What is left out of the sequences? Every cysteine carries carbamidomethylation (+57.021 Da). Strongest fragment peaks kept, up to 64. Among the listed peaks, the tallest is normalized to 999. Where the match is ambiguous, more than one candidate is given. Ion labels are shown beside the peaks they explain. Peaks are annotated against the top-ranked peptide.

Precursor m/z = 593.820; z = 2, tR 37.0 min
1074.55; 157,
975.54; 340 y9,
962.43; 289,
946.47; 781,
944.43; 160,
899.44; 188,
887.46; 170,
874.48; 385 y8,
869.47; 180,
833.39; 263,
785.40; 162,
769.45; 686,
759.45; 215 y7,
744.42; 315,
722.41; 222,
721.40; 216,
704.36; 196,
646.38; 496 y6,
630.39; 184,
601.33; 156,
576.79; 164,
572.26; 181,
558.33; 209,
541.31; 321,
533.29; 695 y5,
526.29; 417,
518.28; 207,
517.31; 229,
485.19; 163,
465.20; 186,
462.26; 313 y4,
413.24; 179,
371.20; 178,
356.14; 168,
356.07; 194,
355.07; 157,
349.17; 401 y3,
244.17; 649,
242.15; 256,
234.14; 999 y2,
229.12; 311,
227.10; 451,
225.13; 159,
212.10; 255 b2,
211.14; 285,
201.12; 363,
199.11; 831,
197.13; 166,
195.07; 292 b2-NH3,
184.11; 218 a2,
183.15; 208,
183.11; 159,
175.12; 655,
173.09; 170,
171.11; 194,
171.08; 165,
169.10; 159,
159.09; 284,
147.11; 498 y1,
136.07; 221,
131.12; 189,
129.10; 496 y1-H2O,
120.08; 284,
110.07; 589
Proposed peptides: {"NPTDLLAIDSK": "almost certain, 99%"}
Chemical formula: C51H87N13O19
Monoisotopic mass: 1185.6241 Da
Matched intensity: 29%
Protein: Desmoglein-1 (DSG1, Q03763)
Residues: 428-438
Species: Bos taurus
Observed mass: 1185.625 Da
Order not fixed by the main ion series: N1-P2

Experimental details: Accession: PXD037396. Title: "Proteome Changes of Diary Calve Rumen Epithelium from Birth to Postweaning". This one is from Bos taurus. Protease: trypsin. Fragment spectra were generated by HCD and measured on Q Exactive HF.